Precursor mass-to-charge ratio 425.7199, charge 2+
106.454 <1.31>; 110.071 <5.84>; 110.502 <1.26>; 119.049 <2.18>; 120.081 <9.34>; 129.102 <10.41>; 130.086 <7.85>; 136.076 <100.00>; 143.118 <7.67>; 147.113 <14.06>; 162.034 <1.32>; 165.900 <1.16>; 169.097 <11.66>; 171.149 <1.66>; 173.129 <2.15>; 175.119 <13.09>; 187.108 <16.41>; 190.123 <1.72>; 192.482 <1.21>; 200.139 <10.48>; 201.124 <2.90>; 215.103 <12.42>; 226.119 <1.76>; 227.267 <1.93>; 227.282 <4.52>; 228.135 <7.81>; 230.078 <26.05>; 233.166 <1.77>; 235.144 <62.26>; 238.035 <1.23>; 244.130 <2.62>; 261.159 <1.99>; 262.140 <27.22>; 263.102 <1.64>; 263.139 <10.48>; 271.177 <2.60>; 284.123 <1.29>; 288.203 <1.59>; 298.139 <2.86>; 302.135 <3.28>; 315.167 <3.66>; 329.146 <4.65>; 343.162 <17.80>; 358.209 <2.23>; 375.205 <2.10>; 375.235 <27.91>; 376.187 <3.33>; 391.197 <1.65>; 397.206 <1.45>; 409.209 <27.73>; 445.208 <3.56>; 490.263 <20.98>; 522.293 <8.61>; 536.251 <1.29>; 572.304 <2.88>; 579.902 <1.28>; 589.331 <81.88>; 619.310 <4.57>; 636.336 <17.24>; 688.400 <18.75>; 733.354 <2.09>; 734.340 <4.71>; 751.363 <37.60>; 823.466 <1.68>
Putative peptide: VDNLFDK, firm, 99%
Share of listed intensity explained: 33% | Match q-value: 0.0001 | Residues the ladder does not order: none
Peaks accounted for: 120.081 imm. F, 129.102 y1-H2O, 130.086 y1-NH3, 147.113 y1, 187.108 a2, 215.103 b2, 244.130 y2-H2O, 262.140 y2, 329.146 b3, 343.162 int. DNL, 375.205 int. NLF, 376.187 y6 2+, 391.197 y3-H2O, 409.209 y3, 522.293 y4, 619.310 y5-NH3, 636.336 y5, 733.354 y6-H2O, 734.340 y6-NH3, 751.363 y6
Another precursor seems to contribute: YVVDSLR, 2+, precursor 426.24. Ions: 175.119 y1, 263.139 b2, 288.203 y2, 375.235 y3, 490.263 y4, 589.331 y5, 688.400 y6

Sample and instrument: Proteolysis was carried out with trypsin. Spectra were acquired by HCD fragmentation.